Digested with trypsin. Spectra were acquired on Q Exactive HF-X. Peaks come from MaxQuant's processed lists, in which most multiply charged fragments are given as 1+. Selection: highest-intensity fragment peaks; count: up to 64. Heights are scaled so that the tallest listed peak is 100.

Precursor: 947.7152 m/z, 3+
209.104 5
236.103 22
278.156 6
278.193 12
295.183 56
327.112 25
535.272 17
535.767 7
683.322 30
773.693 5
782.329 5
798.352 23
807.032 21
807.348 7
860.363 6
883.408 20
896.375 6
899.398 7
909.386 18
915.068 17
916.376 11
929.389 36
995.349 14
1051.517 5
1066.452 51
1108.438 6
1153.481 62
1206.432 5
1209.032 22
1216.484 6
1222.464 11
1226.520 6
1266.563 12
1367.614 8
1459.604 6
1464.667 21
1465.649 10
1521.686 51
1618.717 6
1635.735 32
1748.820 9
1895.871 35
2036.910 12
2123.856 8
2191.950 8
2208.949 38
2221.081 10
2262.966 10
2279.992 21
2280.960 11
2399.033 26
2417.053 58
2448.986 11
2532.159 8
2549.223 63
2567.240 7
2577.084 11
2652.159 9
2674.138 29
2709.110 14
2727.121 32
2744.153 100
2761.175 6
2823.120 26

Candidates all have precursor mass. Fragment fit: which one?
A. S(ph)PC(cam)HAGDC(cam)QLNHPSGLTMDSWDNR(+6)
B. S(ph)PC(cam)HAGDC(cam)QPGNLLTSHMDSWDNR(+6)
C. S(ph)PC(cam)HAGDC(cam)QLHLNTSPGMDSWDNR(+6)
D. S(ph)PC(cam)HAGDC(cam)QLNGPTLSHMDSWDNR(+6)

D, i.e. S(ph)PC(cam)HAGDC(cam)QLNGPTLSHMDSWDNR(+6).

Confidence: 99%
Ions assigned:
1153.481: y9
2417.053: y21
295.183: y2
1066.452: y8
1521.686: y13
2208.949: y19
929.389: y7
1635.735: y14
683.322: y5
2674.138: y23
2399.033: y21-H2O
327.112: b3-H3PO4
798.352: y6
1209.032: y21^2
1464.667: y12
2279.992: y20
995.349: b9-H3PO4
1266.563: y10
2036.910: y17
1222.464: b11-H3PO4
2448.986: b22-H3PO4
2577.084: y22
2262.966: y20-NH3
1748.820: y15
1367.614: y11
2191.950: y19-NH3
1618.717: y14-NH3
278.156: y2-NH3
1108.438: b10-H3PO4
209.104: internal-HA